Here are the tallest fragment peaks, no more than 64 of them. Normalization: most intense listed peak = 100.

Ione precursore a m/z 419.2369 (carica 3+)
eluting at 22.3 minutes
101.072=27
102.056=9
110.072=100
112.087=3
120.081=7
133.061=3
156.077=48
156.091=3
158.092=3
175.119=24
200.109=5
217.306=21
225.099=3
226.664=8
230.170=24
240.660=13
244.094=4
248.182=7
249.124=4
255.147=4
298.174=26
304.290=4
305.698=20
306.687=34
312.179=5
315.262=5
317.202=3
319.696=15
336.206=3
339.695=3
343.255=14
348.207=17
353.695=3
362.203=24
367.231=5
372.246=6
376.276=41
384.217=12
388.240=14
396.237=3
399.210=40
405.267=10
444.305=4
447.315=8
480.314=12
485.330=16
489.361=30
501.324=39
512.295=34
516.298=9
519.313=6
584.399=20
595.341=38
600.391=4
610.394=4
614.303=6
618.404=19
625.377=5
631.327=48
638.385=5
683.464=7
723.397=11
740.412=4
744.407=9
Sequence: [TMT6plex]-SAQDLLSHR (near certain)
Elemental formula: C50[13C]4H91N16[15N]O17
Calculated monoisotopic mass: 1254.6883 Da
Backbone bonds with an ion: 8 of 8
From protein: Zinc finger CCCH type containing 13 (Zc3h13, E9PSN4)
Location: 1007-1015
Organism: Rattus norvegicus
Precursor neutral mass: 1254.689 Da
Residues the ladder does not order: none
Peak identities:
imm(Q)	101.072
imm(H)	110.072
imm(R-NH3)	112.087
y1-NH3	158.092
y1	175.119
y3 2+	200.109
tag ion	230.170
y2	312.179
b1	317.202
b2	388.240
y3	399.210
y4	512.295
b3	516.298
b4-NH3	614.303
y5	625.377
b4	631.327
y6	740.412
b5	744.407

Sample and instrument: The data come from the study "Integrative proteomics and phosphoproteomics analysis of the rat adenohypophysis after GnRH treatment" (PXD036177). The material is from Rattus norvegicus. The proteins had been digested by trypsin. Mass spectrometer: Q Exactive HF. Fragmentation method: HCD.